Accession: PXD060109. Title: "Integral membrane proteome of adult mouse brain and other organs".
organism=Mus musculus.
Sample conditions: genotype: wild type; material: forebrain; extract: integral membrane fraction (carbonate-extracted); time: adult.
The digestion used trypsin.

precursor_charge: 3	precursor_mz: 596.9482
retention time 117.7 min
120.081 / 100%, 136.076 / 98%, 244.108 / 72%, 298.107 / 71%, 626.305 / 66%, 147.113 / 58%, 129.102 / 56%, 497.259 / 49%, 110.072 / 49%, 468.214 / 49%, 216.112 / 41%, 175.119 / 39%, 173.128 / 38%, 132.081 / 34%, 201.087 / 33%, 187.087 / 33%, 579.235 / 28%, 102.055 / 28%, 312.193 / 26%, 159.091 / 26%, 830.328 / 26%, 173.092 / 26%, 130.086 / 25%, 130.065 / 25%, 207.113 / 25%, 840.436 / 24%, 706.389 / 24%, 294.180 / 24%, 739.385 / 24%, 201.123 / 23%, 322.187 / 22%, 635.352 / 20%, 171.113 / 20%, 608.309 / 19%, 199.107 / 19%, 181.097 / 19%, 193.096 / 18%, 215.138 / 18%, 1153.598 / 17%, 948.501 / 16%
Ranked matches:
- GWAPTLIGYSM(+15.99)QGLC(+47.98)K, probability 40%
Identified fragments: {"129.102": "y1-H2O", "130.086": "y1-NH3", "136.076": "Y immonium", "147.113": "y1", "159.091": "W immonium", "216.112": "a2", "244.108": "b2", "294.180": "int. PTL-H2O", "298.107": "y2", "312.193": "int. PTL", "468.214": "y4"}